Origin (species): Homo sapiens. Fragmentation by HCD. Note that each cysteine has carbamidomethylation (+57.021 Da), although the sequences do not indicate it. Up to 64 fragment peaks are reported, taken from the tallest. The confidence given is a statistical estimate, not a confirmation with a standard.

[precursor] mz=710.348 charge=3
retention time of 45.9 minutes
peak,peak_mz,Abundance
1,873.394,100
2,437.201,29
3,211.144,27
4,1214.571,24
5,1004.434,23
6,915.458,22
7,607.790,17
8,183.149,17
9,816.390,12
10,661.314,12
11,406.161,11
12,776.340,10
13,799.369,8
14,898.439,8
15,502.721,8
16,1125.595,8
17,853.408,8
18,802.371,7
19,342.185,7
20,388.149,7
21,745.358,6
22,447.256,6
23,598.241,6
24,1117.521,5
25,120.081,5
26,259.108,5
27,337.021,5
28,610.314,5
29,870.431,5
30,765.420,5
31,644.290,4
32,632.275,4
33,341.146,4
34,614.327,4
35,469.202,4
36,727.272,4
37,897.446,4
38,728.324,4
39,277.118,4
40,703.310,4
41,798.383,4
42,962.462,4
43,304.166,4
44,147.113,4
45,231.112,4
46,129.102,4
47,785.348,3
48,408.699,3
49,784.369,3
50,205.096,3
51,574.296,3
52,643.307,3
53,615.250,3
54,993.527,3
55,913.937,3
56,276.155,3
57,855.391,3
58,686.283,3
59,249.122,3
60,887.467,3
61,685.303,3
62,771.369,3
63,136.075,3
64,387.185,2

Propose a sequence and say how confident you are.
LGISENMAVPLMPDQQEEK (0.99)

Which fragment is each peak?
* 129.102 = y1-H2O
* 147.113 = y1
* 183.149 = internal PL-CO
* 211.144 = internal PL
* 276.155 = y2
* 341.146 = internal PDQ
* 342.185 = internal PLM
* 387.185 = y3-H2O
* 437.201 = y7++
* 469.202 = internal PDQQ
* 502.721 = y8++
* 607.790 = y10++
* 643.307 = y5-H2O
* 644.290 = y5-NH3
* 661.314 = y5
* 728.324 = b7-NH3
* 745.358 = b7
* 776.340 = y6
* 798.383 = b8-H2O
* 799.369 = b8-NH3
* 816.390 = b8
* 855.391 = y7-H2O
* 873.394 = y7
* 887.467 = a9
* 897.446 = b9-H2O
* 898.439 = b9-NH3
* 915.458 = b9
* 1004.434 = y8
* 1117.521 = y9
* 1125.595 = b11
* 1214.571 = y10

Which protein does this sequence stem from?
Kinesin-like protein KIF6 (KIF6, Q6ZMV9), residues 620 to 638.

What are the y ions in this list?
y1, y2, y5, y6, y7, y8, y9 and y10.